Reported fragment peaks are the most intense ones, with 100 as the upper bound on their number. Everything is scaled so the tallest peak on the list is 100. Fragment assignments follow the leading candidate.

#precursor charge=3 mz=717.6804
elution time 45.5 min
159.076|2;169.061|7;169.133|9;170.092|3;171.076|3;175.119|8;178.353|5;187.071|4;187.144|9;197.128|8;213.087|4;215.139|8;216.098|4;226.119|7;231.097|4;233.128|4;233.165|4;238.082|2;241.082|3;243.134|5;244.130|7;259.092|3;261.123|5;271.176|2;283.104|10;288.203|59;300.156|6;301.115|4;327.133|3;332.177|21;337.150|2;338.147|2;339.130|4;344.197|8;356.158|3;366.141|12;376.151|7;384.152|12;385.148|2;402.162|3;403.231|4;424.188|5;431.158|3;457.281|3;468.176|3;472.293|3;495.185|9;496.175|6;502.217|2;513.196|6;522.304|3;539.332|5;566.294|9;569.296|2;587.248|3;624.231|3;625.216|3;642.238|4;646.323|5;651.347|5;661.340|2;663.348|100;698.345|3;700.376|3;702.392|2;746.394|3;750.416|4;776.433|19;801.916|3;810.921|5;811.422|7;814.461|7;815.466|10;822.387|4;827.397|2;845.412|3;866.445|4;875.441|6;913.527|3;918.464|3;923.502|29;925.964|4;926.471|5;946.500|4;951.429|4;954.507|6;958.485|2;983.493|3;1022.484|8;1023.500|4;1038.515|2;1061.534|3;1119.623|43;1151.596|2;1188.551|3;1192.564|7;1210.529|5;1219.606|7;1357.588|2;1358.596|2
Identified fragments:
175.119,y1 +R
288.203,y2 +L
403.231,y3 +D
566.294,y4 +Y
663.348,y5 +P
332.177,y5++
776.433,y6 +L
923.502,y7 +F
1119.623,y9 +PV
746.394,y12++ +EDK
810.921,y13++ +E
875.441,y14++ +E
925.964,y15++ +T
187.071,b2 +EG
301.115,b3 +N
402.162,b4 +T
271.176,y2-NH3
646.323,y5-NH3
801.916,y13-H2O++
169.061,b2-H2O
283.104,b3-H2O
384.152,b4-H2O
513.196,b5-H2O
642.238,b6-H2O
1210.529,b11-H2O
1357.588,b12-H2O
159.076,a2
169.133,internal PV-CO
197.128,internal PV
213.087,internal TE-H2O
216.098,internal NT
231.097,internal TE
233.128,internal PY-CO
241.082,internal EE-H2O
244.130,internal DK
259.092,internal EE
261.123,internal PY
344.197,internal PVF
376.151,internal PYD
457.281,internal PVFL
472.293,internal KPVF
502.217,internal EEDK
811.422,y13++ M+1
926.471,y15++ M+1
1358.596,b12-H2O M+1
Match: EGNTEEEDKPVFLPYDLR
Confidence: firm, 99%
Modifications: none
Formula: C95H143N23O34
Calculated monoisotopic mass: 2150.0168 Da
Precursor mass error: +1.2 ppm
Matched intensity: 66%

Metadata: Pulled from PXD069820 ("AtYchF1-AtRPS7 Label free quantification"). Organism: Arabidopsis thaliana. The sample: material: whole seedlings; time: 11 days old. For digestion, trypsin was used. Instrument and fragmentation method: Orbitrap Fusion Lumos, HCD.